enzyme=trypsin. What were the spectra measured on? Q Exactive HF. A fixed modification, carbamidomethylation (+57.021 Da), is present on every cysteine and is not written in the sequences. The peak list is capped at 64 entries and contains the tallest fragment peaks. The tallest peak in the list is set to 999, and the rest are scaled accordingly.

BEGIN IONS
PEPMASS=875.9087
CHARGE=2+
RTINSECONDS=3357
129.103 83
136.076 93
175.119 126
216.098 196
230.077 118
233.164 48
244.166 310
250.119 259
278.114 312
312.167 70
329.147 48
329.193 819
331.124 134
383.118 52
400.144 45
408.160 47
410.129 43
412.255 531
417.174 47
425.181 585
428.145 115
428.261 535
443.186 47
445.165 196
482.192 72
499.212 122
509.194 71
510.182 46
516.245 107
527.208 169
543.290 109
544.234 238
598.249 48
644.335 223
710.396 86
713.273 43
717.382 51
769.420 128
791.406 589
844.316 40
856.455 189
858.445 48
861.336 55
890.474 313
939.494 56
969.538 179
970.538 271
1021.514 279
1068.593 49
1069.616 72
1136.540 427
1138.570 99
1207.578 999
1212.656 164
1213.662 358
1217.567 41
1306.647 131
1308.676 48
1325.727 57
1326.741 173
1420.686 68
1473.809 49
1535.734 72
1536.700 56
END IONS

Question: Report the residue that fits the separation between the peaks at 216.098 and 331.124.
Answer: The gap is 115.026, which matches aspartate (D), residue mass 115.027.

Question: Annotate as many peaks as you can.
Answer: 175.119 y1 | 329.193 y3 | 428.261 y4 | 543.290 y5 | 644.335 y6 | 791.406 y7 | 890.474 y8 | 1021.514 y9 | 1136.540 y10 | 1207.578 y11 | 1306.647 y12 | 1420.686 y13 | 216.098 b2 | 331.124 b3 | 445.165 b4 | 544.234 b5 | 861.336 b8 | 312.167 y3-NH3 | 428.145 b4-NH3 | 527.208 b5-NH3 | 598.249 b6-NH3 | 713.273 b7-NH3 | 844.316 b8-NH3 | 417.174 a4 | 230.077 internal-ND | 329.147 internal-DNV | 443.186 internal-NDNV

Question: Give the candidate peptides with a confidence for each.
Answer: TNDNVADMVFTDVPGR (99%)

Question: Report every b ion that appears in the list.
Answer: b2, b3, b4, b5 and b8.

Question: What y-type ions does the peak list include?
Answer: y1, y3, y4, y5, y6, y7, y8, y9, y10, y11, y12 and y13.

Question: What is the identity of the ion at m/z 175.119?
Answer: m/z 175.119 = y1; the last residue (R), charge 1+.